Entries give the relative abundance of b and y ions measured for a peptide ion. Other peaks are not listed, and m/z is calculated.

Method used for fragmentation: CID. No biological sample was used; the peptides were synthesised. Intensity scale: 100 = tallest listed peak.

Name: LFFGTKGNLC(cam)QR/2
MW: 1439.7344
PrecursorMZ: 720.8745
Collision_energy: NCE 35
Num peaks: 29
261.160 6 b(2)
303.178 4 y(2)
347.700 2 b(6)^2+
374.182 2 y(6)^2+
408.228 3 b(3)
433.232 1 b(8)^2+
438.229 8 y(7)^2+
463.208 13 y(3)
465.250 3 b(4)
488.753 7 y(8)^2+
517.264 18 y(9)^2+
566.297 6 b(5)
569.789 3 b(10)^2+
576.292 14 y(4)
590.798 100 y(10)^2+
633.819 4 b(11)^2+
664.332 35 y(11)^2+
690.335 69 y(5)
694.392 12 b(6)
747.357 87 y(6)
751.414 5 b(7)
865.457 5 b(8)
875.452 27 y(7)
976.499 12 y(8)
978.541 7 b(9)
1033.521 20 y(9)
1138.571 2 b(10)
1180.589 11 y(10)
1266.630 5 b(11)

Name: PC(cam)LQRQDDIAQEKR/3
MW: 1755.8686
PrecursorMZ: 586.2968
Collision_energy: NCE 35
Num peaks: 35
175.119 6 y(1)
258.091 23 b(2)
303.214 45 y(2)
316.180 19 y(5)^2+
328.171 6 b(5)^2+
371.175 6 b(3)
372.722 26 y(6)^2+
392.200 6 b(6)^2+
430.235 39 y(7)^2+
432.257 13 y(3)
449.714 29 b(7)^2+
487.749 10 y(8)^2+
499.233 26 b(4)
507.227 90 b(8)^2+
551.778 19 y(9)^2+
560.315 42 y(4)
563.769 58 b(9)^2+
599.288 13 b(10)^2+
629.829 19 y(10)^2+
631.352 52 y(5)
655.334 13 b(5)
663.317 23 b(11)^2+
693.858 26 y(11)^2+
727.838 48 b(12)^2+
744.436 32 y(6)
750.400 100 y(12)^2+
783.393 6 b(6)
791.886 19 b(13)^2+
830.415 65 y(13)^2+
859.463 19 y(7)
898.420 13 b(7)
1013.447 23 b(8)
1126.531 10 b(9)
1197.568 10 b(10)
1325.627 6 b(11)

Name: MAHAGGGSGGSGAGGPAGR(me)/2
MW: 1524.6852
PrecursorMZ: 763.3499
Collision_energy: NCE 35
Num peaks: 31
340.144 12 b(3)
411.181 11 b(4)
414.246 2 y(4)
468.202 4 b(5)
471.267 5 y(5)
525.224 5 b(6)
528.289 12 y(6)
582.245 4 b(7)
593.782 3 y(16)^2+
599.326 3 y(7)
656.347 8 y(8)
662.311 100 y(17)^2+
669.277 8 b(8)
697.830 4 y(18)^2+
726.299 5 b(9)
743.379 5 y(9)
783.320 3 b(10)
800.401 7 y(10)
857.422 14 y(11)
870.352 4 b(11)
927.374 3 b(12)
944.454 11 y(12)
998.411 9 b(13)
1001.476 11 y(13)
1055.432 3 b(14)
1058.497 16 y(14)
1112.454 3 b(15)
1115.519 56 y(15)
1186.556 33 y(16)
1280.544 4 b(17)
1337.565 3 b(18)

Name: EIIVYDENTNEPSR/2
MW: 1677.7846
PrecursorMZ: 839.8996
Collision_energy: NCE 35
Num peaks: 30
243.134 5 b(2)
262.151 5 y(2)
356.218 14 b(3)
359.204 52 y(3)
409.194 10 y(7)^2+
455.286 21 b(4)
473.715 9 y(8)^2+
488.246 33 y(4)
531.228 3 y(9)^2+
602.289 22 y(5)
612.760 9 y(10)^2+
618.350 19 b(5)
662.294 20 y(11)^2+
703.337 12 y(6)
718.836 40 y(12)^2+
733.377 25 b(6)
775.378 100 y(13)^2+
817.380 65 y(7)
862.419 13 b(7)
946.422 23 y(8)
976.462 10 b(8)
1061.449 52 y(9)
1077.510 14 b(9)
1191.553 20 b(10)
1224.513 98 y(10)
1320.595 60 b(11)
1323.581 34 y(11)
1417.648 4 b(12)
1436.665 17 y(12)
1504.680 6 b(13)

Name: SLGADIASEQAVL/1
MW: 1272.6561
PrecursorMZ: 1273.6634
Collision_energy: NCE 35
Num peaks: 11
444.209 1 b(5)
557.293 2 b(6)
628.330 4 b(7)
715.362 3 b(8)
717.378 2 y(7)
830.462 3 y(8)
844.405 8 b(9)
972.463 14 b(10)
1043.500 37 b(11)
1073.547 3 y(11)
1142.569 100 b(12)

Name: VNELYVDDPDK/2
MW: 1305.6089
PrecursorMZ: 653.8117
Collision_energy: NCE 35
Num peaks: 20
214.119 11 b(2)
262.140 1 y(2)
343.161 20 b(3)
344.661 2 y(6)^2+
359.193 17 y(3)
456.245 23 b(4)
474.219 21 y(4)
547.256 2 y(9)^2+
589.246 35 y(5)
604.278 7 y(10)^2+
619.309 22 b(5)
688.315 54 y(6)
718.377 14 b(6)
833.404 16 b(7)
851.378 100 y(7)
948.431 14 b(8)
964.462 38 y(8)
1093.505 37 y(9)
1160.511 4 b(10)
1207.548 4 y(10)

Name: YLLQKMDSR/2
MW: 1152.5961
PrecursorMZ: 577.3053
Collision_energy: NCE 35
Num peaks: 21
175.119 2 y(1)
262.151 81 y(2)
277.155 26 b(2)
318.660 2 y(5)^2+
377.178 9 y(3)
382.690 3 y(6)^2+
390.239 7 b(3)
439.232 48 y(7)^2+
446.733 2 b(7)^2+
490.250 2 b(8)^2+
495.774 13 y(8)^2+
508.218 32 y(4)
518.297 9 b(4)
636.313 40 y(5)
646.392 4 b(5)
764.372 32 y(6)
777.433 5 b(6)
877.456 39 y(7)
892.460 100 b(7)
979.492 2 b(8)
990.540 1 y(8)

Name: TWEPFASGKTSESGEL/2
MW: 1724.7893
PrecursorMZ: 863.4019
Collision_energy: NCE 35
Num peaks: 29
288.134 15 b(2)
405.198 4 y(4)
417.177 18 b(3)
514.230 2 b(4)
553.269 1 b(10)^2+
621.273 2 y(6)
655.317 22 y(13)^2+
661.298 7 b(5)
704.823 5 b(13)^2+
719.838 19 y(14)^2+
722.320 4 y(7)
732.335 21 b(6)
733.333 6 b(14)^2+
797.855 55 b(15)^2+
812.878 1 y(15)^2+
819.367 12 b(7)
850.415 4 y(8)
907.437 18 y(9)
994.469 25 y(10)
1004.484 5 b(9)
1065.506 12 y(11)
1105.531 4 b(10)
1192.563 4 b(11)
1212.574 2 y(12)
1309.627 100 y(13)
1321.606 12 b(12)
1408.638 4 b(13)
1438.670 13 y(14)
1465.659 3 b(14)

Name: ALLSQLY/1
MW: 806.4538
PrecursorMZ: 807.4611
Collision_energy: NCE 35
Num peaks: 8
295.165 2 y(2)
298.213 5 b(3)
385.245 4 b(4)
423.224 4 y(3)
510.256 8 y(4)
513.303 33 b(5)
623.340 8 y(5)
626.387 100 b(6)

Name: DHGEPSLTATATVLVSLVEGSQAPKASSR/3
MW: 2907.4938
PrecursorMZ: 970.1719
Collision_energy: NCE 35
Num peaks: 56
310.115 2 b(3)
420.220 1 y(4)
439.157 9 b(4)
494.762 2 y(10)^2+
559.283 1 y(11)^2+
591.275 1 b(12)^2+
623.242 1 b(6)
640.810 2 b(13)^2+
645.368 10 y(6)
665.360 1 y(13)^2+
697.352 3 b(14)^2+
708.876 1 y(14)^2+
716.405 5 y(7)
736.326 3 b(7)
746.886 2 b(15)^2+
758.410 1 y(15)^2+
814.952 2 y(16)^2+
837.374 3 b(8)
844.464 5 y(8)
846.944 2 b(17)^2+
864.486 2 y(17)^2+
896.478 3 b(18)^2+
908.411 4 b(9)
915.010 2 y(18)^2+
931.496 7 y(9)
950.529 4 y(19)^2+
960.999 2 b(19)^2+
988.517 10 y(10)
989.510 6 b(20)^2+
1001.052 2 y(20)^2+
1009.458 1 b(10)
1033.026 10 b(21)^2+
1036.571 6 y(21)^2+
1080.496 2 b(11)
1087.095 10 y(22)^2+
1097.055 2 b(22)^2+
1117.560 9 y(11)
1132.574 2 b(23)^2+
1143.637 4 y(23)^2+
1181.100 1 b(24)^2+
1181.543 2 b(12)
1187.153 2 y(24)^2+
1216.628 6 y(12)
1235.679 100 y(25)^2+
1245.148 1 b(25)^2+
1280.612 3 b(13)
1300.201 7 y(26)^2+
1324.182 1 b(27)^2+
1328.711 34 y(27)^2+
1329.712 23 y(13)
1367.698 2 b(28)^2+
1393.696 1 b(14)
1416.744 5 y(14)
1492.764 2 b(15)
1515.812 2 y(15)
1628.897 1 y(16)

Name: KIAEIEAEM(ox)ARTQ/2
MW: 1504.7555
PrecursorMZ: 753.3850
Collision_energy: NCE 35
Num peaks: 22
313.223 4 b(3)
404.225 12 y(3)
442.266 8 b(4)
475.262 19 y(4)
476.214 4 y(8)^2+
555.350 27 b(5)
622.298 27 y(5)
629.827 38 b(11)^2+
680.350 54 b(12)^2+
684.393 27 b(6)
689.338 15 y(12)^2+
822.377 62 y(7)
884.472 23 b(8)
951.420 100 y(8)
1031.508 12 b(9)
1064.504 58 y(9)
1102.545 12 b(10)
1193.547 23 y(10)
1258.646 8 b(11)
1264.584 65 y(11)
1359.694 8 b(12)
1377.668 19 y(12)

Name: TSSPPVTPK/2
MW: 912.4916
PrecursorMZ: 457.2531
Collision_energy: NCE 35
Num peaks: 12
189.087 35 b(2)
244.166 5 y(2)
276.119 5 b(3)
319.697 20 y(6)^2+
345.213 10 y(3)
363.213 70 y(7)^2+
444.282 5 y(4)
541.334 15 y(5)
569.293 5 b(6)
638.387 65 y(6)
670.341 5 b(7)
725.419 100 y(7)

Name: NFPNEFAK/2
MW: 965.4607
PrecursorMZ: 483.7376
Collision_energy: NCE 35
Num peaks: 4
262.119 25 b(2)
353.182 3 y(6)^2+
426.716 4 y(7)^2+
705.357 100 y(6)

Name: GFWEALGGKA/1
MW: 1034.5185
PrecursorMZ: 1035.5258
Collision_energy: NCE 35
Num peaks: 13
332.193 16 y(4)
391.176 4 b(3)
445.277 22 y(5)
516.314 44 y(6)
520.219 9 b(4)
591.256 48 b(5)
645.357 30 y(7)
704.340 100 b(6)
761.362 64 b(7)
818.383 88 b(8)
831.436 45 y(8)
946.478 46 b(9)
978.504 3 y(9)